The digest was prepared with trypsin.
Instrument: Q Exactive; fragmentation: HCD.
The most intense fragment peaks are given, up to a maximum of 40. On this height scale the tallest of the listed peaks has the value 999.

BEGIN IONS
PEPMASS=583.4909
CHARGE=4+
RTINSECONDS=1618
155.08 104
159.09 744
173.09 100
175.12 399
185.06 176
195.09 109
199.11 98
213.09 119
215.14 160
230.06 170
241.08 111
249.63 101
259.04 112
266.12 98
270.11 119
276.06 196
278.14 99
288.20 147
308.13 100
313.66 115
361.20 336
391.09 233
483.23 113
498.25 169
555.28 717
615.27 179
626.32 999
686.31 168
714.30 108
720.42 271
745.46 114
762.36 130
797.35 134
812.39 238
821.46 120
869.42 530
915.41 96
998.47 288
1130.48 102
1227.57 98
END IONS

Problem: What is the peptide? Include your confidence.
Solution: C[Carbamidomethyl]DDPDRNC[Carbamidomethyl]ATQEGWAGHWR (prob. 99%)

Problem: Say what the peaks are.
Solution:
y1 +R: 175.12
y2 +W: 361.20
y3 +H: 498.25
y3^2: 249.63
y4 +G: 555.28
y4^2: 278.14
y5 +A: 626.32
y5^2: 313.66
y6 +W: 812.39
y7 +G: 869.42
y10 +TQE: 1227.57
y15^3: 615.27
b2 +C[Carbamidomethyl]D: 276.06
b3 +D: 391.09
int. AT-H2O: 155.08
int. AT: 173.09
int. GH: 195.09
int. DP: 213.09
int. AGH: 266.12
int. PDRN: 483.23
int. PDRNC[Carbamidomethyl]A: 714.30
Imm-W: 159.09

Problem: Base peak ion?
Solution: At m/z 626.32 the ion is y5, which denotes the last 5 residues (AGHWR), charge 1+.

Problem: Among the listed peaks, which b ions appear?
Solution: b2 and b3.

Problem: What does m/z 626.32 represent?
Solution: That peak, m/z 626.32, is y5: the last 5 residues (AGHWR), charge 1+.

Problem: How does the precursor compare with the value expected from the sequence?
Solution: The deviation from the calculated m/z of 583.4908 is +0.1 ppm.